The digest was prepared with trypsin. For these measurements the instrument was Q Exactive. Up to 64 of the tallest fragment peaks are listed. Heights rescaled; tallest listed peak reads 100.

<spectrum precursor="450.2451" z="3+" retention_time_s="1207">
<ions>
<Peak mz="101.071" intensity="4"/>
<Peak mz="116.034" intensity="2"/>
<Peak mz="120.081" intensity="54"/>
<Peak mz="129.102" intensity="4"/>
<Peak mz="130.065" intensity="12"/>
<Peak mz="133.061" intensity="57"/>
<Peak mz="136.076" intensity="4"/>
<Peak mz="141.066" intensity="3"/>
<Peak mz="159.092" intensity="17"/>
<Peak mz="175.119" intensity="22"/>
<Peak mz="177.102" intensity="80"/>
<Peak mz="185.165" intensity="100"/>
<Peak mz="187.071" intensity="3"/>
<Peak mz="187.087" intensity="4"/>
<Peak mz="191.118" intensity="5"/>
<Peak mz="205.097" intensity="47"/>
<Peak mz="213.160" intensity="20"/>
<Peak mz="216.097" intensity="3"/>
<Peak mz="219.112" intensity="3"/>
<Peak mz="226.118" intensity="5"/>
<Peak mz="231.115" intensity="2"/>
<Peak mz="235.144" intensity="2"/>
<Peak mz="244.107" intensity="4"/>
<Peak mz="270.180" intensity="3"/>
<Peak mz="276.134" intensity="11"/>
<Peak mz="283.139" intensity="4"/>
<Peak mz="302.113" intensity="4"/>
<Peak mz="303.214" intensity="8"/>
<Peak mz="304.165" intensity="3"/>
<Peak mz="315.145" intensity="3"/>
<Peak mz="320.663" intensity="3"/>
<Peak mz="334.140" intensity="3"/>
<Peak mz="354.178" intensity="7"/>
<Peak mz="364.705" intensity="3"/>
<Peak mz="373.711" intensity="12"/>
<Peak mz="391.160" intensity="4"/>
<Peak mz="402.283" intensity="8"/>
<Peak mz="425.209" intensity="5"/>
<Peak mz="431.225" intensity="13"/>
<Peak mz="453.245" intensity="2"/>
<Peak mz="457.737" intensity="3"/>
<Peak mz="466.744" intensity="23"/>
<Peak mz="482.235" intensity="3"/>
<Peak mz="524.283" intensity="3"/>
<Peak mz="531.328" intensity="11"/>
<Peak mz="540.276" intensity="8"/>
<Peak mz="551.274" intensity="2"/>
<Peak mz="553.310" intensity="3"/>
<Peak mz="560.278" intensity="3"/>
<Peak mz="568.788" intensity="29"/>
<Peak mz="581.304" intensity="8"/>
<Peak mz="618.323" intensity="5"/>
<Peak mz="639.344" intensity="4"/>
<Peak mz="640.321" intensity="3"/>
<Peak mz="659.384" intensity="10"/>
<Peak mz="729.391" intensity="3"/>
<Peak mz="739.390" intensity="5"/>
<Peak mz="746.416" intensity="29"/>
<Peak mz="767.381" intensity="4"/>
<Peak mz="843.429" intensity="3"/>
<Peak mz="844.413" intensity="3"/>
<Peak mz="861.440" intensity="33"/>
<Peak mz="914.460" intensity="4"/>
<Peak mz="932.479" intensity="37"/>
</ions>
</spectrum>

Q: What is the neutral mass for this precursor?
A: 1347.713 Da, the result of (m/z minus 1.00728) times 3.

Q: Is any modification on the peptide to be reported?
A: Nope.

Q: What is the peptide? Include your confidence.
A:
1. LVGFADSQEVKR | 99%

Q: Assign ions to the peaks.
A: y1 at 175.119, y2 at 303.214, y3 at 402.283, y4 at 531.328, y5 at 659.384, y6 at 746.416, y6^2+ at 373.711, y7 at 861.440, y7^2+ at 431.225, y8 at 932.479, y8^2+ at 466.744, y9^2+ at 540.276, y10^2+ at 568.788, y11^2+ at 618.323, b2 at 213.160, b3 at 270.180, y6-NH3 at 729.391, y6-H2O^2+ at 364.705, y7-H2O at 843.429, y7-NH3 at 844.413, y8-H2O^2+ at 457.737, y10-NH3^2+ at 560.278, a2 at 185.165, GF-CO internal at 177.102, AD internal at 187.071, FA-CO internal at 191.118, GF internal at 205.097, SQ internal at 216.097, FA internal at 219.112, GFA internal at 276.134, VGF internal at 304.165, FAD internal at 334.140, GFAD internal at 391.160, Q immonium at 101.071, F immonium at 120.081

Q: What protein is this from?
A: Adventurous gliding motility protein CglE (MXAN_4866, Q1D2U9), residues 127 to 138.